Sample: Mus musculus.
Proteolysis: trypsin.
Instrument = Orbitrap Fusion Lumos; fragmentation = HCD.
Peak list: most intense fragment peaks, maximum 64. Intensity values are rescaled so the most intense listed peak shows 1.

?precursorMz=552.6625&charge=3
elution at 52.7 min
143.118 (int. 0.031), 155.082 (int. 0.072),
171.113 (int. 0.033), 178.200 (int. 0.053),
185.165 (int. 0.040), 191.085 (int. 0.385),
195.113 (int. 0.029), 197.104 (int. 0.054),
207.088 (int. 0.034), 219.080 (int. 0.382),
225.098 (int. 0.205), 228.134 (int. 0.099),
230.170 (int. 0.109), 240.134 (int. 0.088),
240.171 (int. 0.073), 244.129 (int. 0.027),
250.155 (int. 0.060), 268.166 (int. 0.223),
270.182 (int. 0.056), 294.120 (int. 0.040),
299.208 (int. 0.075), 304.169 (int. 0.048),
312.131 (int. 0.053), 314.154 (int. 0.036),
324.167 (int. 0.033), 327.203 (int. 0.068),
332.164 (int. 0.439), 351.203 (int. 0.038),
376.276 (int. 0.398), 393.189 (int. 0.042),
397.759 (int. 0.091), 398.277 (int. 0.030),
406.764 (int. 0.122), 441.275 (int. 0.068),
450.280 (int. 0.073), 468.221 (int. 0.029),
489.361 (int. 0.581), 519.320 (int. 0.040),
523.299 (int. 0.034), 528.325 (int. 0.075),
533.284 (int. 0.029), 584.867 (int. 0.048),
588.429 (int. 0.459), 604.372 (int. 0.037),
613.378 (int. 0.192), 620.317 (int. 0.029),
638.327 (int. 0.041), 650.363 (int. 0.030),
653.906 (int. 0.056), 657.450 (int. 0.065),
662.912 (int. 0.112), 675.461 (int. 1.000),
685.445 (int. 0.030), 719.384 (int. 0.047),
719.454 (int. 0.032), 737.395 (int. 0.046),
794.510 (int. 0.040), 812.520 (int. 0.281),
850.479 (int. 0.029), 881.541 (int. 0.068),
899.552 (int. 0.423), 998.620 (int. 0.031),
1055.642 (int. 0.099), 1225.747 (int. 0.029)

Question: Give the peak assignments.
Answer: y1 +K(tmt) 376.28 | y2 +L 489.36 | y3 +V 588.43 | y4 +S 675.46 | y5 +H 812.52 | y5++ 406.76 | y6 +S 899.55 | y6++ 450.28 | y7 +V 998.62 | y8 +G 1055.64 | y8++ 528.33 | y9++ +L 584.87 | y10 +G 1225.75 | y10++ 613.38 | y11++ +V 662.91 | y12++ +L 719.45 | b2 +M(ox)A 219.08 | b3 +L 332.16 | y4-H2O 657.45 | y5-H2O 794.51 | y5-H2O++ 397.76 | y6-H2O 881.54 | y6-H2O++ 441.28 | y8-H2O++ 519.32 | y10-H2O++ 604.37 | y11-H2O++ 653.91 | b2-CH4SO 155.08 | b3-CH4SO 268.17 | b3-H2O 314.15 | a2 191.09 | a3 304.17 | int. GL-CO 143.12 | int. GL 171.11 | int. SH-CO 197.10 | int. SH-H2O 207.09 | int. SH 225.10 | int. GLG 228.13 | int. GVS 244.13 | int. LVG 270.18 | int. SHS-H2O 294.12 | int. SHS 312.13 | int. VSH 324.17 | int. VGLG 327.20 | cleaved tag 230.17

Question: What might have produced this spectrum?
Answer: M(ox)ALVGLGVSHSVLK(tmt), 99%

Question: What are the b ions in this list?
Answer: b2 and b3.